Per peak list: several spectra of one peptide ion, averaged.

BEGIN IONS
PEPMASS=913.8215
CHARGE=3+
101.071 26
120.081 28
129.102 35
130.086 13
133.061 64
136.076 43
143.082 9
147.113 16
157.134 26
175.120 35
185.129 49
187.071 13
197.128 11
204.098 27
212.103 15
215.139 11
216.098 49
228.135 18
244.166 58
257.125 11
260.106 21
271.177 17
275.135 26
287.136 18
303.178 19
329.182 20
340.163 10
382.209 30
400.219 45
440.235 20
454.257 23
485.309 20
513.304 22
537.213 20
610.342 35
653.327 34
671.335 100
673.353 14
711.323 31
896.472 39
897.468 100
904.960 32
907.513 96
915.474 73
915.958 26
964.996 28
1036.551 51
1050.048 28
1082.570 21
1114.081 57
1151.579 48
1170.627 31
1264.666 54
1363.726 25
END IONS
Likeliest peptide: LASQIGAGLVGVM[+15.9949]YVLDEPSIGLHQR, secure
Calculated monoisotopic mass: 2738.4425 Da
Cleavages seen: 15 of 25
Source protein: UvrABC system protein A (uvrA, P0A698)
Residues: 497-522
Taxon: Escherichia coli
Order not fixed by the main ion series: L1-A2, S3-Q4, G6-A7, G8-L9, G11-Y14, P19-I21, G22-L23
Ions assigned: 175.120: y1 | 303.178: y2 | 440.235: y3 | 610.342: y5 | 907.513: y8 | 454.257: y8(2+) | 1036.551: y9 | 1151.579: y10 | 1264.666: y11 | 1363.726: y12 | 915.474: y16(2+) | 964.996: y17(2+) | 1050.048: y19(2+) | 1114.081: y21(2+) | 1170.627: y22(2+) | 185.129: b2 | 400.219: b4 | 513.304: b5 | 382.209: b4-H2O | 157.134: a2 | 244.166: a3 | 485.309: a5 | 216.098: int(SQ) | 287.136: int(ASQ) | 329.182: int(SQI) | 101.071: immonium Q | 136.076: immonium Y

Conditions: The sample was taken from Escherichia coli. Frag. method: HCD.